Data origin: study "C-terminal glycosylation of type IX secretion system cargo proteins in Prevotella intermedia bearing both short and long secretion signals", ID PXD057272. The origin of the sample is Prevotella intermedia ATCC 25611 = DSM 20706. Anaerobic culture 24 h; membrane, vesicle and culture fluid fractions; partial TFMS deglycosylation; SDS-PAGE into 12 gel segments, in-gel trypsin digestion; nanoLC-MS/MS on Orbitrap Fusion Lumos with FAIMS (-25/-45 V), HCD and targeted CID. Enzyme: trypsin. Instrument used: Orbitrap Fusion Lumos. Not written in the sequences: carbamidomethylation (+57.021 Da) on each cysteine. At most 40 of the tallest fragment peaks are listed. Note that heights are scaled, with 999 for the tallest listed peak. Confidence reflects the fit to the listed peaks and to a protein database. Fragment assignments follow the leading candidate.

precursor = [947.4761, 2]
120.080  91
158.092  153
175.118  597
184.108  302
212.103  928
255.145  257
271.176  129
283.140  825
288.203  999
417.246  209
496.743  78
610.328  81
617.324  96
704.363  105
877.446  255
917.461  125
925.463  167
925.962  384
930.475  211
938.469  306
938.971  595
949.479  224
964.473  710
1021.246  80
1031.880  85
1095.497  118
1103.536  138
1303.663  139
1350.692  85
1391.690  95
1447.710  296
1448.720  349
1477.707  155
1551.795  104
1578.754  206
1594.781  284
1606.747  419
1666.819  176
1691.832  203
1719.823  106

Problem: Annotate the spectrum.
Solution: 175.118 is y1+ +R, 288.203 is y2+ +L, 417.246 is y3+ +E, 617.324 is y5+ +AE, 704.363 is y6+ +S, 964.473 is y8+ +PY, 610.328 is y10++ +VR, 877.446 is y16++, 212.103 is b2+ +(+26.02)-NA, 283.140 is b3+ +A, 930.475 is b9+, 1477.707 is b14+, 1606.747 is b15+ +E, 1719.823 is b16+ +L, 158.092 is y1-NH3+, 271.176 is y2-NH3+, 1303.663 is y11-NH3+, 1447.710 is y13-NH3+, 1594.781 is y14-NH3+, 184.108 is a2+, 255.145 is a3+, 1578.754 is a15+, 1691.832 is a16+, 938.469 is p-H2O++, 938.971 is p-NH3++, 120.080 is imm. F, 1448.720 is y13-NH3+ 13C

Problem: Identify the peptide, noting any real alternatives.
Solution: (+26.02)-NAAFGSTVRPYSAEELR
Confidence: highly likely